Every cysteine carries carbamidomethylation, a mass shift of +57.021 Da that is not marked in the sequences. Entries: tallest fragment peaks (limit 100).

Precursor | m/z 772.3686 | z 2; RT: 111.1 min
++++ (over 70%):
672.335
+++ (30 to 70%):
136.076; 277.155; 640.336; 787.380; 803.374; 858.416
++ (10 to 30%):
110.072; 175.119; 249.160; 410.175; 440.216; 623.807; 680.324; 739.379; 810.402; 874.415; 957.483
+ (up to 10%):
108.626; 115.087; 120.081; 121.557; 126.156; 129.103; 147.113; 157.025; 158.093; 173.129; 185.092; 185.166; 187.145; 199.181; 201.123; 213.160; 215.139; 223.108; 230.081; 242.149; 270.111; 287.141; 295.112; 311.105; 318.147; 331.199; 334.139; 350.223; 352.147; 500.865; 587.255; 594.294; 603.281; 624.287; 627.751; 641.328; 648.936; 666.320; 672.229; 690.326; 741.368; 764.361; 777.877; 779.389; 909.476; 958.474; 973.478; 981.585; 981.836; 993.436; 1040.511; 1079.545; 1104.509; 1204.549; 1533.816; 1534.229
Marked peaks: {"y1 +R": 175.119, "y6": 690.326, "y7 +P": 787.380, "y8 +A": 858.416, "y9 +V": 957.483, "y10 +M[Oxidation]": 1104.509, "b2 +IY": 277.155, "b3 +Y": 440.216, "b4 +M[Oxidation]": 587.255, "y1-NH3": 158.093, "a2": 249.160, "internal M[Oxidation]VA": 318.147, "internal YM[Oxidation]V": 410.175, "immonium Y": 136.076}
Rank 1: IYYM[Oxidation]VAPSPEAMR, confident, 99%
Chemical formula: C69H106N16O20S2
Precursor error: +1.0 ppm
Explained intensity: 37%
Bonds covered: 7 of 12
Protein: Pleckstrin homology-like domain family B member 2 (PHLDB2, Q86SQ0)
Species: Homo sapiens
Precursor neutral mass: 1542.723 Da
Order taken from the database: I1-Y2, S8-M12

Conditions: Taxon: Homo sapiens. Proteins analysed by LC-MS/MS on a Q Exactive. Recorded for this sample: method: Q Exactive, LC-MS/MS. Cleavage enzyme: trypsin. The data were collected using HCD fragmentation.